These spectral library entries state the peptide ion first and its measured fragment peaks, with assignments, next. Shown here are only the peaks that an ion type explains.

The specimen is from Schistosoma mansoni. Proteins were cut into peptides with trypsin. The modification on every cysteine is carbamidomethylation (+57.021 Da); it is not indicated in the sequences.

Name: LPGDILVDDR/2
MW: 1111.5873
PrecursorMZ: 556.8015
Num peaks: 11
86.0970 100 Imm-L/I
175.1188 20 y1
270.1082 16 internal PGD
290.1456 15 y2
383.1912 6 b4
504.2397 7 y4
617.3251 27 y5
730.4111 8 y6
845.4379 9 y7
902.4561 28 y8
999.5079 7 y9
ID confidence: confident

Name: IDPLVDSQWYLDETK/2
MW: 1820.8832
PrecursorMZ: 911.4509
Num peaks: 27
129.1022 25 y1-18
136.0760 17 Imm-Y
147.1129 10 y1
183.1494 95 internal PL-28
201.1237 17 a2
211.1081 8 b2-18
211.1442 94 internal PL
213.0873 7 internal DP
229.1188 7 b2
248.1606 19 y2
310.2128 20 internal PLV
326.1712 51 b3
331.1254 15 internal DSQ
359.1935 16 y3-18
377.2032 9 y3
425.2400 38 internal DPLV
439.2562 10 b4
492.2309 30 y4
517.2034 7 internal DSQW
605.3152 33 y5
640.3296 10 internal PLVDSQ
768.3792 39 y6
954.4547 40 y7
1169.5497 32 y9
1284.5764 100 y10
1383.6411 89 y11
1496.7157 22 y12
ID confidence: confident